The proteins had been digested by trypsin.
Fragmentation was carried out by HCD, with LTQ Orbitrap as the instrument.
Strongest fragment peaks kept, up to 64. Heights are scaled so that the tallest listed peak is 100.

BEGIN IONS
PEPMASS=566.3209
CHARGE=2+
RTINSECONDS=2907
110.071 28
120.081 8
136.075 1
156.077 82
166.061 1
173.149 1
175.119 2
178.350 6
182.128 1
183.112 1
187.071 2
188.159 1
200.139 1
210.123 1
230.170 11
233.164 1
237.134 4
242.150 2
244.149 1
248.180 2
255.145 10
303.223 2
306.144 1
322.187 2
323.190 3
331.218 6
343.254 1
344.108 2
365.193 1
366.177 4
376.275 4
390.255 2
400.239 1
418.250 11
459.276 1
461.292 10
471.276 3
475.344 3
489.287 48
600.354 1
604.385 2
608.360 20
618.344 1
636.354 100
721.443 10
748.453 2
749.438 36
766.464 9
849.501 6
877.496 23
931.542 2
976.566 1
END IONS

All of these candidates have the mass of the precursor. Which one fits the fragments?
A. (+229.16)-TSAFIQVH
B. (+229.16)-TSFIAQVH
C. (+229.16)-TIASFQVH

A
Matched b and y ions per candidate: 9 for A, 7 for B and 6 for C.

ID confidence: high, 99%
Annotation: 110.071 -> immonium H | 120.081 -> immonium F | 156.077 -> y1 | 230.170 -> tag ion | 237.134 -> y2-H2O | 242.150 -> int IQ | 255.145 -> y2 | 303.223 -> a1 | 306.144 -> int SAF | 331.218 -> b1 | 365.193 -> y3-H2O | 366.177 -> y3-NH3 | 390.255 -> a2 | 400.239 -> b2-H2O | 418.250 -> b2 | 461.292 -> a3 | 471.276 -> b3-H2O | 489.287 -> b3 | 608.360 -> a4 | 618.344 -> b4-H2O | 636.354 -> b4 | 721.443 -> a5 | 749.438 -> b5 | 849.501 -> a6 | 877.496 -> b6 | 976.566 -> b7